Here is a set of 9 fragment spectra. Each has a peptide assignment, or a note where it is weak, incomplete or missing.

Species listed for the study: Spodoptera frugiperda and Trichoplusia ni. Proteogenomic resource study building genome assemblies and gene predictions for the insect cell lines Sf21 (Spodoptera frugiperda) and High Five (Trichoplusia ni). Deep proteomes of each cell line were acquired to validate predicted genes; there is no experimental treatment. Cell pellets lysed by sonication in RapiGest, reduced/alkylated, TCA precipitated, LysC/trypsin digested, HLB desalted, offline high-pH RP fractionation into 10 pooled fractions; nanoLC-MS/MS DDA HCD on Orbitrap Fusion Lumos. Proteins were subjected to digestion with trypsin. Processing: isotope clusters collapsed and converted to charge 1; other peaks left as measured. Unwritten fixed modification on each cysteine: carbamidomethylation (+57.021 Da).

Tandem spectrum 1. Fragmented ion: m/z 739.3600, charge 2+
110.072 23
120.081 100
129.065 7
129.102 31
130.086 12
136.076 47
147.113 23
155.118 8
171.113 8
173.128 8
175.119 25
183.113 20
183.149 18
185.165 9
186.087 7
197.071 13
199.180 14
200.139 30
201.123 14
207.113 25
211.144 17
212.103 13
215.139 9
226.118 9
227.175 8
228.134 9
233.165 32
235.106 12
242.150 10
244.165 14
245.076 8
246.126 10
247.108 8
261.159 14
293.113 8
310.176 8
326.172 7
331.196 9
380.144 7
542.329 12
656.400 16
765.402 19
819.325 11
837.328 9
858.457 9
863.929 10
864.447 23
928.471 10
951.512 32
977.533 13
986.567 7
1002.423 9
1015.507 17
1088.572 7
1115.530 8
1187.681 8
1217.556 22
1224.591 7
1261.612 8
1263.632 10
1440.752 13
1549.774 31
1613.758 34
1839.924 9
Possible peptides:
1) SFQWYLDNIYK with an M+1 precursor (70%)
Annotation:
imm. F	120.081
y1-18	129.102
y1-17	130.086
imm. Y	136.076
y1	147.113
a2	207.113
b2	235.106
y2	310.176
y6	765.402
y7	928.471
y9-18	1224.591

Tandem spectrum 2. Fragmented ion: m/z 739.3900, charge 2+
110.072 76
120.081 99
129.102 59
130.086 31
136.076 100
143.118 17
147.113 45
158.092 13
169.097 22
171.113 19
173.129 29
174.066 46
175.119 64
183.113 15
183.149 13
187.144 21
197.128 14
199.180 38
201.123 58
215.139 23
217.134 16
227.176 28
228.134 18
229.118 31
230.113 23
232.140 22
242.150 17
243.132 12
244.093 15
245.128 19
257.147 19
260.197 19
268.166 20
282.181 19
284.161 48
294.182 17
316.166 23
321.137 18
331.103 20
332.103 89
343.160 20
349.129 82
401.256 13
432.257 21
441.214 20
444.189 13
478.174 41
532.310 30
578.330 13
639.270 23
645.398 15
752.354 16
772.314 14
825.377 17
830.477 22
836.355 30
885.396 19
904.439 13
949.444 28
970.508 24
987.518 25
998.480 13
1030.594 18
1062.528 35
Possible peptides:
1) STLILLCEDGSLR with an M+1 precursor (75%)
2) VENFNDLISGQIK with an M+1 precursor (20%)
Another sequence also explains some of the peaks.
Annotation (first sequence):
y1-17	158.092
y1	175.119
b3-18	284.161
y4	432.257
y7	836.355
y8	949.444
y9	1062.528

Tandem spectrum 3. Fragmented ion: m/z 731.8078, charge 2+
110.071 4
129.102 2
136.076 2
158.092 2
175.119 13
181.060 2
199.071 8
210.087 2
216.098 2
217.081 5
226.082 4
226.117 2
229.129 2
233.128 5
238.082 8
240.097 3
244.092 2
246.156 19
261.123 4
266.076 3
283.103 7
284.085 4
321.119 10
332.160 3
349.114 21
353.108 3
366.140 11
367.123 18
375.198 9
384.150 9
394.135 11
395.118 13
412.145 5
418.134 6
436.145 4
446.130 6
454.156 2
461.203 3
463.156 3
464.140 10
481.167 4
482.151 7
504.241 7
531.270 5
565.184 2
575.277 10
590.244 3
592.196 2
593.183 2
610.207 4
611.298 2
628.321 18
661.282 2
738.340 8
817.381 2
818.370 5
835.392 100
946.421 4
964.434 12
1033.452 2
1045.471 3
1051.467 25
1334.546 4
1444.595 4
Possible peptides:
1) QD(-h2o)GESEPYAEEAR (50%)
2) QDGE(-h2o)SEPYAEEAR (30%)
The fragments leave the site open.
Annotation (first sequence):
imm. Y	136.076
y1-17	158.092
y1	175.119
internal ES-18	199.071
internal ES	217.081
b2	226.082
y2-17	229.129
internal PY-28	233.128
y2	246.156
internal PY	261.123
b3-17	266.076
b3	283.103
internal D(-h2o)GE	284.085
internal PYA	332.160
y3	375.198
a4	384.150
b4-18	394.135
b4-17	395.118
b4	412.145
internal EPYA	461.203
b5-18	481.167
b5-17	482.151
y4	504.241
y5	575.277
internal PYAEE	590.244
b6-18	610.207
internal PYAEEA	661.282
y6	738.340
y7-18	817.381
y7-17	818.370
y7	835.392
y8-18	946.421
y8	964.434
y9-18	1033.452
y9	1051.467
y12	1334.546

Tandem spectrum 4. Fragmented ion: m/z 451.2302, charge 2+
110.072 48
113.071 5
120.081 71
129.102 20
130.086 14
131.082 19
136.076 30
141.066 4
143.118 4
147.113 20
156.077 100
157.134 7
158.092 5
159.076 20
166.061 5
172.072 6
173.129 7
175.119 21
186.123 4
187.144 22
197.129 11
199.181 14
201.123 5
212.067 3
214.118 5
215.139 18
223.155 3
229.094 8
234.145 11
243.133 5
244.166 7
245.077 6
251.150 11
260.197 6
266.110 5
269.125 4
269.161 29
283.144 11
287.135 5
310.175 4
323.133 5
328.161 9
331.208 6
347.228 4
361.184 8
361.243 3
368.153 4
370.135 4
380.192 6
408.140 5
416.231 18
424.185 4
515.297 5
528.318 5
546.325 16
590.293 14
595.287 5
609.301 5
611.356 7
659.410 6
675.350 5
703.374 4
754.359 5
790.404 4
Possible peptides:
1) TGNNVFLH (99%)
Bonds covered: 5 of 7
Cleavage: one end was not made by the enzyme
Annotation:
imm. H	110.072
imm. F	120.081
a2	131.082
b2-18	141.066
y1	156.077
b2	159.076
internal GN	172.072
internal NV-28	186.123
internal NV	214.118
internal NN	229.094
y2-18	251.150
y2	269.161
internal NNV	328.161
b4-17	370.135
y3	416.231
y4	515.297

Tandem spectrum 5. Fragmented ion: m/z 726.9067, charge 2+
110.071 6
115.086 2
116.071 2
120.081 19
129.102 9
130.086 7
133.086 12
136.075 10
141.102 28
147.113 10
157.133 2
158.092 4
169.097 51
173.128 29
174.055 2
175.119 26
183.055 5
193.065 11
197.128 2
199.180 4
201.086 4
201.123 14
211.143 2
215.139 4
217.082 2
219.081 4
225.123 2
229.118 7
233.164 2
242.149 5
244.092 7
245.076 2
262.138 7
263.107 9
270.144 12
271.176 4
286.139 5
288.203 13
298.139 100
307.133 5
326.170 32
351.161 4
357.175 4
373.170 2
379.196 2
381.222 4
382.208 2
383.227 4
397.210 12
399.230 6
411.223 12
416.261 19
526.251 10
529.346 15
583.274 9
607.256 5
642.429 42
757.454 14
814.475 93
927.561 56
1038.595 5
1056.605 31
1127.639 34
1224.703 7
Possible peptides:
1) (fo)-SLPAELGDLIQLR (85%)
Bonds covered: 11 of 12
Annotation:
internal PA-28	141.102
y1-17	158.092
internal PA	169.097
y1	175.119
internal AE	201.086
a2	201.123
internal LP	211.143
b2	229.118
internal IQ	242.149
y2-17	271.176
internal LGD	286.139
y2	288.203
internal PAE	298.139
b3	326.170
b4-18	379.196
b4	397.210
internal LPAE	411.223
y3	416.261
b5	526.251
y4	529.346
internal PAELGD	583.274
y5	642.429
y6	757.454
y7	814.475
y8	927.561
y9-18	1038.595
y9	1056.605
y10	1127.639
y11	1224.703

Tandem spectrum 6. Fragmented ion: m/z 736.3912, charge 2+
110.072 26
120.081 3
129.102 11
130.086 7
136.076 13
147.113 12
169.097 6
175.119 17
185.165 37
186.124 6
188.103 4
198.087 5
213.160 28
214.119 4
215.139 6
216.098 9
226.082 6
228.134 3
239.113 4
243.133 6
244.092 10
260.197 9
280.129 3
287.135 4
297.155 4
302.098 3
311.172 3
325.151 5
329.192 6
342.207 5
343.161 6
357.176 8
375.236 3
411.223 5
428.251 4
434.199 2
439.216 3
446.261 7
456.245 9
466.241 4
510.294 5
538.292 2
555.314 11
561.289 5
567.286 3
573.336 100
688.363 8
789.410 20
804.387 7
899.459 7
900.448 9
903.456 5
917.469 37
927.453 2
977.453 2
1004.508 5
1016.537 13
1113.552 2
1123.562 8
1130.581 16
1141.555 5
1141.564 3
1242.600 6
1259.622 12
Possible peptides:
1) VLENVQTDPTSLR (99%)
Bonds covered: 9 of 12
Cleavage: one end was not made by the enzyme
Annotation:
y1	175.119
a2	185.165
internal NV-28	186.124
b2	213.160
internal NV	214.119
internal LE-28	215.139
internal EN-28	216.098
internal EN-18	226.082
internal VQ	228.134
internal LE	243.133
internal EN	244.092
internal ENV-18	325.151
b3	342.207
internal ENV	343.161
internal LEN	357.176
y3	375.236
a4	428.251
b4-17	439.216
b4	456.245
b5-17	538.292
b5	555.314
y5	573.336
y6	688.363
y7	789.410
y8-17	900.448
y8	917.469
y9	1016.537
y10-17	1113.552
y10	1130.581
y11-17	1242.600
y11	1259.622

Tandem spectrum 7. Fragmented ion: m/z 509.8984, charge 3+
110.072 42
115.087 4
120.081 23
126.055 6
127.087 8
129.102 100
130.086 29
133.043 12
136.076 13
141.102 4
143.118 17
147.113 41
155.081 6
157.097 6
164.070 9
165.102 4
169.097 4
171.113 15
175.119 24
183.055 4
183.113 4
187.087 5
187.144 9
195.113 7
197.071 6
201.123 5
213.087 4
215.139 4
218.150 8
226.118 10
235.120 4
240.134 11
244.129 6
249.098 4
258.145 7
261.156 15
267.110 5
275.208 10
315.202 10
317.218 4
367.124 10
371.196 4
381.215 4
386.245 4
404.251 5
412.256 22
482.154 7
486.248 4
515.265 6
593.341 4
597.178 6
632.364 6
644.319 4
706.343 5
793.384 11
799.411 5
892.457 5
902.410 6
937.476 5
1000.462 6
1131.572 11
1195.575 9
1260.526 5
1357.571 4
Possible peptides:
1) LGPD(-h2o)GDDDEEVEKK (10%)
2) LGPDGD(-h2o)DDEEVEKK (10%)
3) LGPDGDD(-h2o)DEEVEKK (10%)
4) LGPDGDDD(-h2o)EEVEKK (10%)
The fragments leave the site open.
Annotation (first sequence):
y1-18	129.102
y1-17	130.086
a2	143.118
y1	147.113
b2	171.113
y2	275.208
internal PD(-h2o)GD	367.124
y3-18	386.245
y3	404.251
internal PD(-h2o)GDD	482.154
internal PD(-h2o)GDDD	597.178
y5	632.364
y11	1260.526
y12	1357.571

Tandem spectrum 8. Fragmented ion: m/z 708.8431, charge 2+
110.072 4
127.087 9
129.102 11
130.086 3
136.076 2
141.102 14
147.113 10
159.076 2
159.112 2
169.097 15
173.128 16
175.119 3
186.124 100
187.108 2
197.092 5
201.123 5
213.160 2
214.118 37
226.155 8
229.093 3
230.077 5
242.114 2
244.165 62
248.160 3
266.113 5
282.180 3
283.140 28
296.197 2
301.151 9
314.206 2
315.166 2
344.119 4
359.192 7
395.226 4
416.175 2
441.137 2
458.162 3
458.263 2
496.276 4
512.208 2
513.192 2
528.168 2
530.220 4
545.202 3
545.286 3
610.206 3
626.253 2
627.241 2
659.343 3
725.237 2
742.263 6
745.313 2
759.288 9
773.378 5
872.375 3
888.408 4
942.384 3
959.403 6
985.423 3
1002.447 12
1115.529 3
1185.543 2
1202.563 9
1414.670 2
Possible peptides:
1) NVSINDNNSVDPK with an M+1 precursor (99%)
Bonds covered: 9 of 12
Annotation:
y1-18	129.102
y1-17	130.086
y1	147.113
internal VS-28	159.112
internal VS-18	169.097
internal SI-28	173.128
a2	186.124
internal VS	187.108
b2-17	197.092
internal SI	201.123
b2	214.118
y2-18	226.155
internal NN	229.093
internal ND	230.077
y2	244.165
b3-18	283.140
b3	301.151
internal SIN	315.166
internal NDN	344.119
y3	359.192
internal NSVD	416.175
internal NDNN	458.162
y4	458.263
y7	773.378
y8	888.408
y9-17	985.423
y9	1002.447
y10	1115.529
y11-17	1185.543
y11	1202.563

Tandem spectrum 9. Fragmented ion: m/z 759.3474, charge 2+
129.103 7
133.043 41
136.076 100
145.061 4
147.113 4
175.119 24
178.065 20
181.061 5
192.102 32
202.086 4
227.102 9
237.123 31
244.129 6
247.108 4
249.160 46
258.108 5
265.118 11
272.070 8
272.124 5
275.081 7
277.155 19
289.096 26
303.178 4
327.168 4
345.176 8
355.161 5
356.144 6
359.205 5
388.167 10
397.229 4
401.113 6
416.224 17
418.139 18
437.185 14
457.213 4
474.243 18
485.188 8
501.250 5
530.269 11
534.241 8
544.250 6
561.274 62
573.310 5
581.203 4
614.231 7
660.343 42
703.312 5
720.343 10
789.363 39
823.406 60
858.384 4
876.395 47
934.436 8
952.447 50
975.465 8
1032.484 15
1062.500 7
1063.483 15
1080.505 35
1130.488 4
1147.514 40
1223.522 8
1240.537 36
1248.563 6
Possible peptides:
1) YLCQEYVSGNQR with an M+1 precursor (99%)
Bonds covered: 9 of 11
Annotation:
imm. C(cam)	133.043
imm. Y	136.076
internal SG	145.061
y1	175.119
internal VSG	244.129
a2	249.160
internal QE	258.108
b2	277.155
internal CQ	289.096
y2	303.178
internal CQE	418.139
b3	437.185
y4-17	457.213
y4	474.243
y5-17	544.250
y5	561.274
internal CQEY	581.203
y6	660.343
y7	823.406
y8-18	934.436
y8	952.447
y9-18	1062.500
y9-17	1063.483
y9	1080.505
y10-17	1223.522
y10	1240.537